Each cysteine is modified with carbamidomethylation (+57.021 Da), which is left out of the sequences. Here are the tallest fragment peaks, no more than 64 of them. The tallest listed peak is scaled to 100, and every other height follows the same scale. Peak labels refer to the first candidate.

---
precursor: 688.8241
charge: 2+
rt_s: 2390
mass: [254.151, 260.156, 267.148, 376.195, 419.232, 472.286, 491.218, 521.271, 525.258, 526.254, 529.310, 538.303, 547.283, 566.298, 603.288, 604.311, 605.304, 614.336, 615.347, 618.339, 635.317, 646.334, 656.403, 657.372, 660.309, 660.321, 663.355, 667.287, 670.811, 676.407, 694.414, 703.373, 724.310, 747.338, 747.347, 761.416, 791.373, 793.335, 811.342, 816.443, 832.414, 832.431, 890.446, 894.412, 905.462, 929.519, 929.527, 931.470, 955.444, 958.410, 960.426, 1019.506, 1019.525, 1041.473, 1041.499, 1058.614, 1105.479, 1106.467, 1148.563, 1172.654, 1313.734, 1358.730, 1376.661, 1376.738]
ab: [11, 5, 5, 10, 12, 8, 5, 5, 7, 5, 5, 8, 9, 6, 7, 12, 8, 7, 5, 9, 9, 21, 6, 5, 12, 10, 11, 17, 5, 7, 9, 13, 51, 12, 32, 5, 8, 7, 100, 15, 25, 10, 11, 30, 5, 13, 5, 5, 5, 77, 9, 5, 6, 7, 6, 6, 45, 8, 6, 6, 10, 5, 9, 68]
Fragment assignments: 667.287 (y6), 724.310 (y7), 811.342 (y8), 958.410 (y9), 1105.479 (y10), 660.309 (y12^2), 419.232 (b4), 566.298 (b5), 603.288 (y6-CH4SO), 747.347 (y8-CH4SO), 793.335 (y8-H2O), 894.412 (y9-CH4SO), 254.151 (b3-H2O), 635.317 (b6-H2O), 538.303 (a5)
Leading candidate: GTLFFSGGGMQM(+15.99)K, 55% or GTLFFSGGGM(+15.99)QMK, 40%
These differ only in where the modification sits.
Precursor neutral mass: 1375.634 Da
Likely interfering peptide: NIESVEVIDGSGR (2+), giving 376.195 (y4), 491.218 (y5), 703.373 (y7), 832.414 (y8)

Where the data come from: Biological source: Chryseobacterium nematophagum. Sample details: material: culture supernatant (secreted proteins); genotype: wild type; time: overnight culture; extract: TCA precipitation. Protease for the digest: trypsin. Spectrometer: timsTOF HT.